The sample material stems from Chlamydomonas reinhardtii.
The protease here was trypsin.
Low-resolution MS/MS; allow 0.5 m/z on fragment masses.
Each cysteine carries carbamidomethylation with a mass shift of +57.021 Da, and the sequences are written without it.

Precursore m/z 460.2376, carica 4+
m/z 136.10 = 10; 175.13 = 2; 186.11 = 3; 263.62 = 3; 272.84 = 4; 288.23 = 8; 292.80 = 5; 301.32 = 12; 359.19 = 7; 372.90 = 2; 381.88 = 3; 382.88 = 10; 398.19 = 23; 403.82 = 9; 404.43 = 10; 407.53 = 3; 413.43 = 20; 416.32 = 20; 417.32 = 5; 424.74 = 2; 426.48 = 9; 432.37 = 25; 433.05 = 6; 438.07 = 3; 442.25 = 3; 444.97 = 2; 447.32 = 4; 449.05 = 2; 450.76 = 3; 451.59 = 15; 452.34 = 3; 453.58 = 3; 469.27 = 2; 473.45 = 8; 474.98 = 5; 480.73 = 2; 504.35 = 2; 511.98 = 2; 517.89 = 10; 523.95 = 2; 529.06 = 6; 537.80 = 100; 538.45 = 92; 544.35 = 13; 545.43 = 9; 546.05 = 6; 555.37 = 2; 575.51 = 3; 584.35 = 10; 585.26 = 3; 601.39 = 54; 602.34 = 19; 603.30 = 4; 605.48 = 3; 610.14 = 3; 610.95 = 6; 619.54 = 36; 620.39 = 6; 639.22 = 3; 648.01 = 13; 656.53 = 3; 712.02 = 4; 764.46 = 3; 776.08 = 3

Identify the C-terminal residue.
It is arginine (R).

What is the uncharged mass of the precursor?
Applying (m/z − 1.00728) × 4 yields 1836.921 Da.

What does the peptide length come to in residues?
Peptide length = 16 residues.

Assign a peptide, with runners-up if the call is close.
ILHHTTGANEYGQQLR
Conf.: 99%
Other possibilities: none

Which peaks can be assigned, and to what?
y(1) (175.13); y(2) (288.23); y(3) (416.32); y(4) (544.35); y(5) (601.39); y(5)^2 (301.32); y(6) (764.46); y(6)^2 (382.88); y(8)^2 (504.35); b(9)^2 (473.45); b(10)^2 (537.80); b(11)^2 (619.54); b(11)^3 (413.43); b(12)^2 (648.01); b(12)^3 (432.37); b(13)^2 (712.02); b(14)^3 (517.89); y(3)-H2O (398.19); b(5)-H2O or y(5)-NH3 (584.35); Y immonium (136.10); y(3) isotope (417.32)

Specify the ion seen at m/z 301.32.
m/z 301.32 is labelled y(5)^2, which refers to the last 5 residues (GQQLR), charge 2+.